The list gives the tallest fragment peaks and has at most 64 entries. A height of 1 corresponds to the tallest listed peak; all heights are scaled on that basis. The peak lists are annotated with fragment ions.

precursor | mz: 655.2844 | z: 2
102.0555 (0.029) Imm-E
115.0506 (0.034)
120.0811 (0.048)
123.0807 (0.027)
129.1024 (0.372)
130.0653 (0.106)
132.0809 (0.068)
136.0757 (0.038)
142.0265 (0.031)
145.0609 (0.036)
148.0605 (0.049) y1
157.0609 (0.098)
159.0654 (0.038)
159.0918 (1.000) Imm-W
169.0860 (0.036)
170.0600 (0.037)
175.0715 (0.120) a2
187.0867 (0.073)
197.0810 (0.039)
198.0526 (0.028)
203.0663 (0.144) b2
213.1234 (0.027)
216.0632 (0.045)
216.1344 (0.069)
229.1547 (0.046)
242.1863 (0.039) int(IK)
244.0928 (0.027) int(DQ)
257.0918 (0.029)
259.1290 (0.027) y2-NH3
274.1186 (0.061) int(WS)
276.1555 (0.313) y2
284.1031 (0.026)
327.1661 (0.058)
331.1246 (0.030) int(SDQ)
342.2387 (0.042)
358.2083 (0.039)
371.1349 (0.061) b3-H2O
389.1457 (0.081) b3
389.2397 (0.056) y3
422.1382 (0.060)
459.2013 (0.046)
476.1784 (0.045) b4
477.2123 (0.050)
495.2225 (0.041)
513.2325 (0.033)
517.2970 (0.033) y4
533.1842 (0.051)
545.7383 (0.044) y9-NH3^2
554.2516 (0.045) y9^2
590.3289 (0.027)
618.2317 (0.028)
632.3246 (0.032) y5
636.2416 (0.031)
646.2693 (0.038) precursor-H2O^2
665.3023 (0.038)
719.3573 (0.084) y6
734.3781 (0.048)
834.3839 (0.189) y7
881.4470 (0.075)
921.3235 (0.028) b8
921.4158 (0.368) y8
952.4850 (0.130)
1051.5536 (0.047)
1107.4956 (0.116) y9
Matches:
- SDWSDSDQIKE | 99%
Molecular formula: C54H80N14O24; Monoisotopic mass: 1308.5470 Da; Matched intensity: 58%; Cleavages seen: 9 of 10; Protein's organism: Mus musculus; Observed mass: 1308.554 Da

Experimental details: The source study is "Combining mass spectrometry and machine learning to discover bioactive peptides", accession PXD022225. Species: Mus musculus. Enzyme: none (no digestion step). For these spectra the fragmentation method was HCD.